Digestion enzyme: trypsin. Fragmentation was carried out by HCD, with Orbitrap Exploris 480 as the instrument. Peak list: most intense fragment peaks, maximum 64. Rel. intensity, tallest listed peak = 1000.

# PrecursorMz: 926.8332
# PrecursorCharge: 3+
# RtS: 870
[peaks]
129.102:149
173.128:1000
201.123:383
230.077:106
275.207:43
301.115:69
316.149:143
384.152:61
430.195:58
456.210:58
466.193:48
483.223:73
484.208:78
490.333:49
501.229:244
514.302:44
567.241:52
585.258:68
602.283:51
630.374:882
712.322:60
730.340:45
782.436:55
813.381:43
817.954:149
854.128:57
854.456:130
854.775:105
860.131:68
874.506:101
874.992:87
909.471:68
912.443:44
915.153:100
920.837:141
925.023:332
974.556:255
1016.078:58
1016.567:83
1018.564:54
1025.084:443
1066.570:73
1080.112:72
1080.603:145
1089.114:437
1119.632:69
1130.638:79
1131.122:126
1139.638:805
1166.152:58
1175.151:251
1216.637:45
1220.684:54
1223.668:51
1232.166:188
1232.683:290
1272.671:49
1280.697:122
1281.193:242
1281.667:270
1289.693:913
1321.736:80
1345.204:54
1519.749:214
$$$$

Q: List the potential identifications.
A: TVDNATQTVTIANKTTGEQTTLSKKK
Posterior probability: 99%

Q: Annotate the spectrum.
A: {"129.102": "y1-H2O", "173.128": "a2", "201.123": "b2", "230.077": "int DN", "275.207": "y2", "301.115": "int DNA", "316.149": "b3", "430.195": "b4", "483.223": "b5-H2O", "484.208": "b5-NH3", "490.333": "y4", "501.229": "b5", "585.258": "b6-NH3", "602.283": "b6", "712.322": "b7-H2O", "730.340": "b7", "782.436": "y14²⁺", "813.381": "b8-H2O", "817.954": "y15²⁺", "860.131": "y24³⁺", "874.506": "y16²⁺", "912.443": "b9-H2O", "920.837": "parent-H2O³⁺", "925.023": "y17²⁺", "974.556": "y18²⁺", "1016.078": "y19-H2O²⁺", "1016.567": "y19-NH3²⁺", "1025.084": "y19²⁺", "1080.112": "y20-H2O²⁺", "1080.603": "y20-NH3²⁺", "1089.114": "y20²⁺", "1119.632": "y10", "1130.638": "y21-H2O²⁺", "1131.122": "y21-NH3²⁺", "1139.638": "y21²⁺", "1166.152": "y22-H2O²⁺", "1175.151": "y22²⁺", "1220.684": "y11", "1223.668": "y23-NH3²⁺", "1232.166": "y23²⁺", "1280.697": "y24-H2O²⁺", "1281.193": "y24-NH3²⁺", "1289.693": "y24²⁺", "1321.736": "y12"}